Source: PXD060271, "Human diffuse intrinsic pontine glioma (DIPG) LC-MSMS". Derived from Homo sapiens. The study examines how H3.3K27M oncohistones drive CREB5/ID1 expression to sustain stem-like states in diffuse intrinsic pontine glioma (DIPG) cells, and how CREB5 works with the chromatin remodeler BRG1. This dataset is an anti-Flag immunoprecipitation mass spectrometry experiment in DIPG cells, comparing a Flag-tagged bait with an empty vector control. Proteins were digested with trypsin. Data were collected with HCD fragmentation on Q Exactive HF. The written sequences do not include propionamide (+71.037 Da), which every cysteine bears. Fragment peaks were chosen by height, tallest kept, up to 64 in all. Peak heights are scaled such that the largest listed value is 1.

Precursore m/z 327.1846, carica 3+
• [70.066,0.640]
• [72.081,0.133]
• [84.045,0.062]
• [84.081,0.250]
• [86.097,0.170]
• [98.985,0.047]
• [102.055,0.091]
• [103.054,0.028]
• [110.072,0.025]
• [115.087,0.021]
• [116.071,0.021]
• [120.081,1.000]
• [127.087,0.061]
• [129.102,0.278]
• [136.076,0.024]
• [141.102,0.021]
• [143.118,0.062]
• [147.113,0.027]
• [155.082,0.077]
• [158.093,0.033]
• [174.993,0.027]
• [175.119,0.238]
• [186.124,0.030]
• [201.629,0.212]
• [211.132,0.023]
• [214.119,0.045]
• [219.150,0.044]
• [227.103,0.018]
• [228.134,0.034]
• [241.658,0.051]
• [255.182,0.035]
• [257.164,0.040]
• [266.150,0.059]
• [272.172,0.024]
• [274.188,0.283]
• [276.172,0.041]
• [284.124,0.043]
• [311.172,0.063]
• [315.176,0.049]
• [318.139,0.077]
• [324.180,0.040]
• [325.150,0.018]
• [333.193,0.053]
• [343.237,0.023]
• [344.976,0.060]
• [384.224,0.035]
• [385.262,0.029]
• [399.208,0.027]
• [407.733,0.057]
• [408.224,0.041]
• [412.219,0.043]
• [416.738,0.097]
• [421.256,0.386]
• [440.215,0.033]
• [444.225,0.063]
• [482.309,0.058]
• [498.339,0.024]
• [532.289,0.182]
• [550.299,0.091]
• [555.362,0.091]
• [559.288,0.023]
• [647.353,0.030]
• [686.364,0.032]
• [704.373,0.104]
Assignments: 175.12 y1; 274.19 y2; 421.26 y3; 211.13 y3²⁺; 550.30 y4; 647.35 y5; 324.18 y5²⁺; 704.37 y6; 416.74 y7²⁺; 276.17 b2; 333.19 b3; 559.29 b5; 158.09 y1-NH3; 257.16 y2-NH3; 532.29 y4-H2O; 686.36 y6-H2O; 407.73 y7-H2O²⁺; 408.22 y7-NH3²⁺; 127.09 internal-GP-CO; 155.08 internal-GP; 186.12 internal-KG; 227.10 internal-PE; 284.12 internal-GPE; 412.22 internal-KGPE; 70.07 immonium P; 72.08 immonium V; 84.05 immonium E-H2O; 84.08 immonium K-NH3; 102.06 immonium E; 120.08 immonium F
Candidate peptides:
1. FKGPEFVR (prob. 99%)
Modifications: none
Chemical formula: C47H70N12O11
Precursor error: +3.3 ppm
Protein match: Serrate RNA effector molecule homolog (SRRT, Q9BXP5)
Residues: 722-729
Measured neutral mass: 978.532 Da